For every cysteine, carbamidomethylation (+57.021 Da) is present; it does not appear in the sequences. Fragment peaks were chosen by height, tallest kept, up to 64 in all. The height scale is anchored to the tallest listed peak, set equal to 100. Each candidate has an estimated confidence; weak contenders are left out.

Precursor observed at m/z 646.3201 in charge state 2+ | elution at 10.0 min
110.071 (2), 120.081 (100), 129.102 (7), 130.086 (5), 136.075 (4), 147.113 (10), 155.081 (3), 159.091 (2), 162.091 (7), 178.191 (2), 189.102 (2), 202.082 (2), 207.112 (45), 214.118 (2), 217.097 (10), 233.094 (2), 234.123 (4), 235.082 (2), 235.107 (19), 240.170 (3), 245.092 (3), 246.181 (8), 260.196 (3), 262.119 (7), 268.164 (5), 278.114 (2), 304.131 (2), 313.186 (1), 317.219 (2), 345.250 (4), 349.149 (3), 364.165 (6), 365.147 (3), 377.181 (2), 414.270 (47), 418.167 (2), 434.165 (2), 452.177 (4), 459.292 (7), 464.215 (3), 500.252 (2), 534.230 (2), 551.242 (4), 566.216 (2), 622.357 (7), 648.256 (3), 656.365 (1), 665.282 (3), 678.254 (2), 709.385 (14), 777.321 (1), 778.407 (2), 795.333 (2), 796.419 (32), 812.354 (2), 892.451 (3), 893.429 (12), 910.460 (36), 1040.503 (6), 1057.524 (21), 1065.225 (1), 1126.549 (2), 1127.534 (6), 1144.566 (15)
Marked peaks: 147.11 = y1; 246.18 = y2; 345.25 = y3; 459.29 = y4; 622.36 = y5; 709.39 = y6; 796.42 = y7; 910.46 = y8; 1057.52 = y9; 1144.57 = y10; 235.11 = b2; 129.10 = y1-H2O; 130.09 = y1-NH3; 778.41 = y7-H2O; 892.45 = y8-H2O; 893.43 = y8-NH3; 1040.50 = y9-NH3; 1126.55 = y10-H2O; 217.10 = b2-H2O; 364.17 = b3-H2O; 207.11 = a2; 202.08 = internal NS; 214.12 = internal NV; 234.12 = internal FN-CO; 262.12 = internal FN; 278.11 = internal YN; 313.19 = internal NVV; 349.15 = internal SFN; 365.15 = internal SYN; 377.18 = internal YNV; 452.18 = internal NSSY; 464.22 = internal SYNV; 120.08 = imm(F); 136.08 = imm(Y)
Candidates, best first:
1. FSFNSSYNVVK 99%
Calculated monoisotopic mass: 1290.6245 Da
Error: +0.9 ppm
Cleavages seen: 10 of 10
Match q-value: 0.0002
Measured neutral mass: 1290.626 Da
Residues whose order the peaks leave open: none

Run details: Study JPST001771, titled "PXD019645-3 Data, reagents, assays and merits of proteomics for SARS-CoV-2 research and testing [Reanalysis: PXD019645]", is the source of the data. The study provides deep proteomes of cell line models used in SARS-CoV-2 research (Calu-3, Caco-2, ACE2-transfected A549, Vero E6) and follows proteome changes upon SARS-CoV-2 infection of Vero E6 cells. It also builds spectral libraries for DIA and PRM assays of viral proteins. The sample: material: cells. Proteins were subjected to digestion with trypsin. Note that the instrument was Orbitrap Fusion Lumos.